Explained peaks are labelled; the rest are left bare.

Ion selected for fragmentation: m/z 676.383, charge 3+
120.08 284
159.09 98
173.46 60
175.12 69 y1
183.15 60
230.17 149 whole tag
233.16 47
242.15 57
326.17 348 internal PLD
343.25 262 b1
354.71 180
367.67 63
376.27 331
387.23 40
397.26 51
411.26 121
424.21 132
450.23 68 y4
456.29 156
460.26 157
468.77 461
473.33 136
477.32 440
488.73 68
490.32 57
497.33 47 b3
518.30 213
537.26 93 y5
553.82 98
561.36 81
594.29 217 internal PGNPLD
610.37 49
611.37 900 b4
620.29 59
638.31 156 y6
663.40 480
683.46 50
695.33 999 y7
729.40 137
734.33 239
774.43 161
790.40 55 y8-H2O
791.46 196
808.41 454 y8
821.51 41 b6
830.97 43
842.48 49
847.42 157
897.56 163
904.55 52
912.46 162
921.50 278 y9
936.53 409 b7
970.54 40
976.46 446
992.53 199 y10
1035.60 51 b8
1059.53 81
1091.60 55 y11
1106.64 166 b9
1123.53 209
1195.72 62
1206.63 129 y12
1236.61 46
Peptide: (tmt)-IPGNPLDVAILGTSSSTR (0.99)
Modified residues: a TMT 6/10/11-plex tag on the N-terminus; Theoretical neutral mass: 2026.1262 Da; Share of listed intensity explained: 45%; Bonds covered: 13 of 17; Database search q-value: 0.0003; Protein: tRNA methyltransferase-like protein (CTHT_0067060, G0SGP2); Measured neutral mass: 2026.127 Da
Likely co-fragmented peptide: (tmt)-M(ox)QDNLEFLQWTK(tmt), 3+, precursor 676.36. Ions: 376.27 y1 | 477.32 y2 | 620.29 b3 | 663.40 y3 | 734.33 b4 | 791.46 y4 | 847.42 b5 | 976.46 b6 | 1123.53 b7 | 1236.61 b8

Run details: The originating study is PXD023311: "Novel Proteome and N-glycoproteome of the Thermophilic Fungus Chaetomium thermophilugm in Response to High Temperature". Taxonomy: Thermochaetoides thermophila. Protease: trypsin. MS2 spectra: HCD, acquired on Q Exactive Plus.